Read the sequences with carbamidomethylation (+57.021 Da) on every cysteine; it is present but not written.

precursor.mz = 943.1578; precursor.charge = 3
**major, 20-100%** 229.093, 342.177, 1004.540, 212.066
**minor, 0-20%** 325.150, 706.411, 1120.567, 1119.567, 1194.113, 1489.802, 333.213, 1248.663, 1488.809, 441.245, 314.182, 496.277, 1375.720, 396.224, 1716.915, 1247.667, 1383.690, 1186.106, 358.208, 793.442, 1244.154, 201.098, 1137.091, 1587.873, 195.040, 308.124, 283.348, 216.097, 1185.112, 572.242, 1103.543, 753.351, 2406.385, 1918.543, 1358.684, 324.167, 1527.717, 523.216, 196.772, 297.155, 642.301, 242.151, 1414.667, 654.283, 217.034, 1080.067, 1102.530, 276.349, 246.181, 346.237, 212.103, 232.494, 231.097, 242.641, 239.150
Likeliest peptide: NNLVNNTNQVEVLQKDPNSPLYSVK
Confidence: secure
Mods: none | Mass error: +0.1 ppm | Organism: Dicentrarchus labrax | Precursor neutral mass: 2826.452 Da
Peak identities: 229.093: b2+, 342.177: b3+, 1004.540: y9+, 212.066: b2-NH3+, 325.150: b3-NH3+, 706.411: y6+, 1120.567: y10+ iso1, 1119.567: y10+, 1194.113: y21++, 1489.802: y13+ iso1, 333.213: y3+, 1248.663: y11+ iso1, 1488.809: y13+, 441.245: b4+, 314.182: a3+, 496.277: y4+, 1375.720: y12+, 1716.915: y15+, 1247.667: y11+, 793.442: y7+, 201.098: a2+, 1137.091: y20++, 1587.873: y14+, 216.097: internal NT, 1185.112: y21-H2O++, 753.351: b7-NH3+, 1358.684: y12-NH3+, 324.167: b3-H2O+, 242.151: internal LQ, 1080.067: y19++, 246.181: y2+, 212.103: internal PN

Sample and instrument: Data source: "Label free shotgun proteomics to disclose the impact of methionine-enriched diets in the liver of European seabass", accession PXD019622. Sample origin: Dicentrarchus labrax. Experimental condition: material: liver; time: 85 days of feeding. Proteins were digested with trypsin. Run on Q Exactive.